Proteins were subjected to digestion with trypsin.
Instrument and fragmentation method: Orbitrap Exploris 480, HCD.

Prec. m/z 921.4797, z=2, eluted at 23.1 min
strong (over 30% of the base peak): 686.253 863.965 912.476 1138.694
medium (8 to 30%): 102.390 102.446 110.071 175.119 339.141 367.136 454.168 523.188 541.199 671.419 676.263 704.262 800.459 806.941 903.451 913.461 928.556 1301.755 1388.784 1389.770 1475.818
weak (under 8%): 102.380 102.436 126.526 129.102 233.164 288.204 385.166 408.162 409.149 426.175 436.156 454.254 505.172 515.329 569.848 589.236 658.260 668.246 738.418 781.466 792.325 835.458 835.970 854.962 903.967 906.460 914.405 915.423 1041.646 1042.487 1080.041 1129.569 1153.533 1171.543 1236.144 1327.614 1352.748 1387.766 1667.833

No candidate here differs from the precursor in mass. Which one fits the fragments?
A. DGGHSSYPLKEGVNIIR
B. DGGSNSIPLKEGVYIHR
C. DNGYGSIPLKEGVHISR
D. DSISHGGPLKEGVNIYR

Result: A, DGGHSSYPLKEGVNIIR.

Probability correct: 99%
What each peak is: 175.119 [y(1)], 288.204 [y(2)], 515.329 [y(4)], 671.419 [y(6)], 800.459 [y(7)], 928.556 [y(8)], 1041.646 [y(9)], 1138.694 [y(10)], 569.848 [y(10)++], 1301.755 [y(11)], 1388.784 [y(12)], 1475.818 [y(13)], 738.418 [y(13)++], 806.941 [y(14)++], 835.458 [y(15)++], 863.965 [y(16)++], 367.136 [b(4)], 454.168 [b(5)], 541.199 [b(6)], 704.262 [b(7)], 914.405 [b(9)], 1042.487 [b(10)], 1171.543 [b(11)], 1327.614 [b(13)], 1667.833 [b(16)], 854.962 [y(16)-H2O++], 436.156 [b(5)-H2O], 523.188 [b(6)-H2O], 686.253 [b(7)-H2O], 1153.533 [b(11)-H2O], 339.141 [a(4)], 426.175 [a(5)], 676.263 [a(7)], 912.476 [precursor-H2O++], 110.071 [immonium H]